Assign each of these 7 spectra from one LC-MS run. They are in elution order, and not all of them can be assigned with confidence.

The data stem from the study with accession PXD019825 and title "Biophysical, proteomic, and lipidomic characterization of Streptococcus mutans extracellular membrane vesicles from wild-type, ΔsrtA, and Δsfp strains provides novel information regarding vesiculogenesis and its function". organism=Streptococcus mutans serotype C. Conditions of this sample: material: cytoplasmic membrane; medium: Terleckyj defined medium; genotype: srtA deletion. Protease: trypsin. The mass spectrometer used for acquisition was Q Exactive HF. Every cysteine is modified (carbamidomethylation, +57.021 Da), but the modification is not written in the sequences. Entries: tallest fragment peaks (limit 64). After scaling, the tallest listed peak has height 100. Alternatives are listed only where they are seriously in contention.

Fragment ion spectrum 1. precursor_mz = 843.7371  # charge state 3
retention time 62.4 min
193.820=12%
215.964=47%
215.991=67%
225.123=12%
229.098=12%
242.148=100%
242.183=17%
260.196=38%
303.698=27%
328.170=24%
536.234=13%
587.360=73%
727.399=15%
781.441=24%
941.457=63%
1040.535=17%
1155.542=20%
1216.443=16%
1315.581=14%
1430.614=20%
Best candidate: IQIKDEPAGFDCDVCGHPMVIK
Conf.: 0.90
Elemental formula: C109H173N29O34S3
Intensity explained: 71%
From protein: DNA topoisomerase 1 (topA, A0AAX1K4Q7)
Ion assignments:
  242.148 b(2)
  587.360 y(5)
  941.457 y(8)
  260.196 y(2)
  328.170 PMV internal
  781.441 y(7)
  1155.542 y(10)
  1430.614 y(12)
  242.183 y(2)-H2O
  1040.535 y(9)
  727.399 b(6)
  1315.581 y(11)
  229.098 PM internal
  225.123 b(2)-NH3

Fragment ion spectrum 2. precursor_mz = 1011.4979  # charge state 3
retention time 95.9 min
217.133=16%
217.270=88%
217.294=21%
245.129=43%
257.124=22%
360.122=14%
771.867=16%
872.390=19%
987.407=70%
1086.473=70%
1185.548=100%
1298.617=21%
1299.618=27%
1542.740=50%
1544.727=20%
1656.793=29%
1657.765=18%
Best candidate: LIQQYENM(+15.99)NLINPFIVVDTNHDNSGK
Conf.: 0.90
Elemental formula: C132H206N36O44S
Intensity explained: 75%
From protein: Phospho-2-dehydro-3-deoxyheptonate aldolase (IGS65_009270, A0AAX1K274)
Ion assignments:
  1185.548 y(11)
  1086.473 y(10)
  987.407 y(9)
  1542.740 y(14)
  245.129 PF internal
  1656.793 y(15)
  1299.618 y(12)+i
  257.124 QQ internal
  1298.617 y(12)
  872.390 y(8)
  771.867 y(14)²⁺
  217.133 PF-CO internal

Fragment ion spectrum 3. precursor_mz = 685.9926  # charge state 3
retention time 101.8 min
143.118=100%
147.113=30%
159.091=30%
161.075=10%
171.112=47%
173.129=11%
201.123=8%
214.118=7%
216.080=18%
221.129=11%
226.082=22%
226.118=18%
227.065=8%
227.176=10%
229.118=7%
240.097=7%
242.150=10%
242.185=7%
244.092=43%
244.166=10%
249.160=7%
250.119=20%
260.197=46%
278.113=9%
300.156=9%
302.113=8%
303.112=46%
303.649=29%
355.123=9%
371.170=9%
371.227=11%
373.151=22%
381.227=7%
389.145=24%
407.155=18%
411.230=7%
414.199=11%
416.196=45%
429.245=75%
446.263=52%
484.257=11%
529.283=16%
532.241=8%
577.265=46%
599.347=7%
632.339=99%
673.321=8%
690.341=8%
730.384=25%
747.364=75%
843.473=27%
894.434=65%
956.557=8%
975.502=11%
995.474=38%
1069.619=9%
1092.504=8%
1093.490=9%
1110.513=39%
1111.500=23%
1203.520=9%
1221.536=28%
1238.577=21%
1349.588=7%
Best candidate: AVENYLQQDTFDWGELK
Conf.: 0.99
Elemental formula: C93H134N22O31
Intensity explained: 66%
From protein: Ribonuclease J (rnj, A0AAX1K353)
Ion assignments:
  143.118 a(2)
  632.339 y(5)
  747.364 y(6)
  894.434 y(7)
  446.263 y(4)
  171.112 b(2)
  260.197 y(2)
  577.265 b(5)
  244.092 EN internal
  1110.513 y(9)
  995.474 y(8)
  147.113 y(1)
  159.091 Imm-W
  1221.536 y(10)-NH3
  389.145 ENY-H2O internal
  373.151 WGE internal
  226.082 EN-H2O internal
  1238.577 y(10)
  250.119 NY-CO internal
  407.155 ENY internal
  414.199 b(4)
  371.227 y(3)-H2O
  242.150 LQ internal
  300.156 b(3)
  1093.490 y(9)-NH3
  278.113 NY internal
  302.113 DW internal
  690.341 b(6)
  673.321 b(6)-NH3
  1092.504 y(9)-H2O
  201.123 VE-CO internal
  229.118 VE internal
  1349.588 y(11)-NH3
  242.185 y(2)-H2O

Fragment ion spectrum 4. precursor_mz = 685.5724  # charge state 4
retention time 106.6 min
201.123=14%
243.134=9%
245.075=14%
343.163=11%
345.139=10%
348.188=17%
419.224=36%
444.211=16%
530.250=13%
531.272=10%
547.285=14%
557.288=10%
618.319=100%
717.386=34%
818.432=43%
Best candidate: VTNEIEWLTADEEDEFTVAQANSK
Conf.: 0.90
Elemental formula: C118H179N29O46
Intensity explained: 94%
From protein: DNA-directed RNA polymerase subunit beta (rpoB, Q8DS46)
Ion assignments:
  618.319 y(6)
  818.432 y(8)
  419.224 y(4)
  717.386 y(7)
  348.188 y(3)
  444.211 b(4)
  245.075 DE internal
  201.123 b(2)
  547.285 y(5)
  530.250 y(5)-NH3
  345.139 TNE internal
  557.288 b(5)
  243.134 EI internal

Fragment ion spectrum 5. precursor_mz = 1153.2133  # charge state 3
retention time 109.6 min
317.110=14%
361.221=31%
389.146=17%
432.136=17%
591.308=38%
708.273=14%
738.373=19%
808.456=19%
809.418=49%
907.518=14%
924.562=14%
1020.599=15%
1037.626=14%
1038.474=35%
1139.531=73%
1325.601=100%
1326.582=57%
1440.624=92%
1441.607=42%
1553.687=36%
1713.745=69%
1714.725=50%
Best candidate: QNLDKLIVLYDSNDICLDGETNDAFTESVR
Conf.: 0.90
Elemental formula: C147H233N39O55S
Intensity explained: 80%
Ion assignments:
  1325.601 y(12)
  1440.624 y(13)
  1139.531 y(10)
  1713.745 y(15)
  809.418 y(7)
  591.308 y(5)
  1553.687 y(14)
  1038.474 y(9)
  361.221 y(3)
  738.373 y(6)
  808.456 b(7)-NH3
  389.146 DIC internal
  432.136 DSND internal
  1020.599 b(9)-NH3
  1037.626 b(9)
  907.518 b(8)-NH3
  924.562 b(8)
  317.110 DSN internal

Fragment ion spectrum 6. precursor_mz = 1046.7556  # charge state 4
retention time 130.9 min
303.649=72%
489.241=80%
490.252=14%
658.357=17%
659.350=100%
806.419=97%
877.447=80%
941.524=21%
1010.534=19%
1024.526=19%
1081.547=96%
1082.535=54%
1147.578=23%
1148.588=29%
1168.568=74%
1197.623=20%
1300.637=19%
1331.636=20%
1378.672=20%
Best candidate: KTGWIEILGAGMVHPSVLEMSGVDSEEYSGFAFGLGQER
Conf.: 0.60
Ion assignments:
  659.350 y(6)
  806.419 y(7)
  1081.547 y(10)
  489.241 y(4)
  877.447 y(8)
  1168.568 y(11)
  1147.578 b(22)²⁺
  1331.636 y(12)
  1024.526 y(9)

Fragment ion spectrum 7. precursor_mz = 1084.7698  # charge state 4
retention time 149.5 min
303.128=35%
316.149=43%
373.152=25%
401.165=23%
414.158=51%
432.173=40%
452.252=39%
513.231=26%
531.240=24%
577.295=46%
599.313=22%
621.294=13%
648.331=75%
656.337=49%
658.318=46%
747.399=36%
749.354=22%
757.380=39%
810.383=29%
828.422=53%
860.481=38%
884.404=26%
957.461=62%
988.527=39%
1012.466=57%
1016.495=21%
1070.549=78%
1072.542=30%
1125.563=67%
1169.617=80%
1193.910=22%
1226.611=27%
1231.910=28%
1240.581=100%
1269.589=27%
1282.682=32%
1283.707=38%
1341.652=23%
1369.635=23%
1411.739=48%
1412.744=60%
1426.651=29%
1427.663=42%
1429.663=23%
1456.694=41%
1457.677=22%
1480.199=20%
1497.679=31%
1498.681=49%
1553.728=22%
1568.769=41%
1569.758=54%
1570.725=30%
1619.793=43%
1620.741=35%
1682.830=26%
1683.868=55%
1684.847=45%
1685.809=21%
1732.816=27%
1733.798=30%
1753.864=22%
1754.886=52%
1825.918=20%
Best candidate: SQSEVLDATNSVFTHLMDETVGEILYDDTHQLVAGSSAQK
Conf.: 0.90
Elemental formula: C185H291N49O69S
Intensity explained: 27%
From protein: ATP-dependent helicase/nuclease subunit A (addA, A0AAX1K359)
Ion assignments:
  648.331 y(7)
  414.158 b(4)-H2O
  577.295 y(6)
  316.149 SEV internal
  1619.793 y(15)
  1456.694 y(14)
  432.173 b(4)
  988.527 y(10)
  860.481 y(9)
  747.399 y(8)
  303.128 b(3)
  810.383 y(15)²⁺
  1732.816 y(16)
  513.231 b(5)-H2O
  531.240 b(5)
  1341.652 y(13)
  1753.864 y(32)²⁺
  1016.495 y(19)²⁺
Probable co-eluting peptide: VSAERDPEQIDWAADGVEIVLEATGFFASK/3 at m/z 1084.20, with y(4) 452.252, y(5) 599.313, y(6) 656.337, b(6) 658.318, y(7) 757.380, y(8) 828.422, b(8) 884.404, y(9) 957.461, b(9) 1012.466, y(10) 1070.549, y(11) 1169.617, b(11) 1240.581, y(13) 1411.739, b(12) 1426.651